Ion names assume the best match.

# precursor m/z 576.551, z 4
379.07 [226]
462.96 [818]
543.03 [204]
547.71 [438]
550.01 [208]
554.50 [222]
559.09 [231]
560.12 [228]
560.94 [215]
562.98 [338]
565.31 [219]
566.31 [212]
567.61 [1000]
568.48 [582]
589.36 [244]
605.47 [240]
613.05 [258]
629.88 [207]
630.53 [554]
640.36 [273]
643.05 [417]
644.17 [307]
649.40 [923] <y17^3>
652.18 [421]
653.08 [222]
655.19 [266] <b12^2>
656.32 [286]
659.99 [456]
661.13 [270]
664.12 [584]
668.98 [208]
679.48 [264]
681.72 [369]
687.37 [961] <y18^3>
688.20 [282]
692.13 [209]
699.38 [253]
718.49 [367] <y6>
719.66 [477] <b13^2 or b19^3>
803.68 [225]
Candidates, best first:
1. DKNPVKEVQVGNEFGTHIYK via the M+1 peak, very low
2. DKNPVKEVQVGN(deam)EFGTHIYK, very low
3. DKN(deam)PVKEVQVGNEFGTHIYK, very low
4. DKNPVKEVQ(deam)VGNEFGTHIYK, very low

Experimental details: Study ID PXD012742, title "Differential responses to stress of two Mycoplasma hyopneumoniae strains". Species listed for the study: Mesomycoplasma hyopneumoniae J and Mesomycoplasma hyopneumoniae 7448. Protein extracts TCA-acetone precipitated, urea solubilised, reduced, alkylated, trypsin digested, HLB desalted; nanoLC on PepMap C18 with Orbitrap Elite data-dependent top-15 MS/MS, two technical replicates per biological replicate. Sample conditions: strain: 7448; treatment: control (no stress). Protein cleavage by trypsin. MS/MS on LTQ Orbitrap Elite, fragmentation by CID. Fragment tolerance: 0.5 m/z.